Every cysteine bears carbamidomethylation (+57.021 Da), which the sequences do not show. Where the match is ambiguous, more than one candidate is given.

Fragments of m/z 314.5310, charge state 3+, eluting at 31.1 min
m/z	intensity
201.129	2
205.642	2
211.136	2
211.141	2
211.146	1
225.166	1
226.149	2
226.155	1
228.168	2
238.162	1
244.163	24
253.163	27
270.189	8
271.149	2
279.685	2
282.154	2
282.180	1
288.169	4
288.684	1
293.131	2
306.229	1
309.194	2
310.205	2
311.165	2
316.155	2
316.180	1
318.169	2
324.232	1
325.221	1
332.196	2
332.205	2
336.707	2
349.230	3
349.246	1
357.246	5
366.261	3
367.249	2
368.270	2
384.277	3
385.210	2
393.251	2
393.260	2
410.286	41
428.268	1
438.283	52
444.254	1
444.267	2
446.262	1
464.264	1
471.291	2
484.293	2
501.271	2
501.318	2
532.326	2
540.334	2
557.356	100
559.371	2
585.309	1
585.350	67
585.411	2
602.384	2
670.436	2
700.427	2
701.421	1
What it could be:
  LRPAFIPK - 0.85
  something else - 0.15
Modifications: none | Chemical formula: C46H76N12O9 | Error: -15.5 ppm | Share of listed intensity explained: 79% | Cleavages seen: 5 of 7 | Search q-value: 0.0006 | From protein: 3-ketoacyl-CoA thiolase (NEF87_001581, A0ABY6HP46) | Organism: Candidatus Lokiarchaeum | Order taken from the database: L1-R2, P7-K8
Fragment assignments:
201.129	2	?
205.642	2	?
211.136	2	?
211.141	2	?
211.146	1	?
225.166	1	?
226.149	2	?
226.155	1	y2-H2O
228.168	2	?
238.162	1	?
244.163	24	y2
253.163	27	b2-NH3
270.189	8	b2
271.149	2	?
279.685	2	?
282.154	2	?
282.180	1	?
288.169	4	?
288.684	1	?
293.131	2	?
306.229	1	?
309.194	2	?
310.205	2	?
311.165	2	?
316.155	2	?
316.180	1	?
318.169	2	?
324.232	1	?
325.221	1	?
332.196	2	AFI internal
332.205	2	?
336.707	2	y6++
349.230	3	b3-H2O
349.246	1	?
357.246	5	y3
366.261	3	?
367.249	2	b3
368.270	2	?
384.277	3	?
385.210	2	?
393.251	2	?
393.260	2	?
410.286	41	a4
428.268	1	?
438.283	52	b4
444.254	1	?
444.267	2	?
446.262	1	?
464.264	1	?
471.291	2	?
484.293	2	?
501.271	2	?
501.318	2	?
532.326	2	?
540.334	2	?
557.356	100	a5
559.371	2	?
585.309	1	?
585.350	67	b5
585.411	2	?
602.384	2	?
670.436	2	?
700.427	2	?
701.421	1	?

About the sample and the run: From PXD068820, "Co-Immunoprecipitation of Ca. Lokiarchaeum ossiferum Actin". Taxonomy: Candidatus Lokiarchaeum ossiferum. Conditions of this sample: material: formaldehyde-crosslinked cell lysate; treatment: IgG beads (control); extract: immunoprecipitation, on-bead digest. Protease used: trypsin. Acquired on timsTOF HT.